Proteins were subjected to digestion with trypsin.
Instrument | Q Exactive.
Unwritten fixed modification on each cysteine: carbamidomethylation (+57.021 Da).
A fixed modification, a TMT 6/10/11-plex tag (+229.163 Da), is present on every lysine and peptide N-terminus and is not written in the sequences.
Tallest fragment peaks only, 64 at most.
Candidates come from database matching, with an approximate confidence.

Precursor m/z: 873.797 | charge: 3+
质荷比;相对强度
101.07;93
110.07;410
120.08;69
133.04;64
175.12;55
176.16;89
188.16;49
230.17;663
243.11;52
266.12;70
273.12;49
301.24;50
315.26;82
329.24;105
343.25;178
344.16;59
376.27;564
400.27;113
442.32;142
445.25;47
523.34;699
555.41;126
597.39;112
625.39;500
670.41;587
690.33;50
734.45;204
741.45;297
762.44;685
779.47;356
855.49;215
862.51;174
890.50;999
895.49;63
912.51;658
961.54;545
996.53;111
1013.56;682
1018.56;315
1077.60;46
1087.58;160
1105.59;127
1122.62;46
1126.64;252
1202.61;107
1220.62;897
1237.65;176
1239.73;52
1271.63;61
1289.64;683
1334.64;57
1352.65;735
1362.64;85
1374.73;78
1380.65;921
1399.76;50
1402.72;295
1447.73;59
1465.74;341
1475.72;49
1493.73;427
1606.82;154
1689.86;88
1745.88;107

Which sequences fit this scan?
IGPQHQAGSDCLLTGNAFFK - 0.99

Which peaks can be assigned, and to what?
m/z 101.07: immonium Q
m/z 110.07: immonium H
m/z 120.08: immonium F
m/z 133.04: immonium C(cam)
m/z 230.17: whole tag
m/z 243.11: GNA internal
m/z 266.12: QH internal
m/z 273.12: TGN internal
m/z 315.26: a1
m/z 343.25: b1
m/z 344.16: QAGS internal
m/z 376.27: y1
m/z 400.27: b2
m/z 523.34: y2
m/z 597.39: a4
m/z 625.39: b4
m/z 670.41: y3
m/z 734.45: a5
m/z 741.45: y4
m/z 762.44: b5
m/z 855.49: y5
m/z 862.51: a6
m/z 890.50: b6
m/z 895.49: y6-NH3
m/z 912.51: y6
m/z 961.54: b7
m/z 996.53: y7-NH3
m/z 1013.56: y7
m/z 1018.56: b8
m/z 1077.60: a9
m/z 1087.58: b9-H2O
m/z 1105.59: b9
m/z 1126.64: y8
m/z 1202.61: b10-H2O
m/z 1220.62: b10
m/z 1239.73: y9
m/z 1352.65: a11
m/z 1362.64: b11-H2O
m/z 1380.65: b11
m/z 1399.76: y10
m/z 1465.74: a12
m/z 1475.72: b12-H2O
m/z 1493.73: b12
m/z 1606.82: b13
m/z 1689.86: b14-H2O

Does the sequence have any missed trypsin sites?
None were missed.

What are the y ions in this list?
y1, y2, y3, y4, y5, y6, y7, y8, y9 and y10.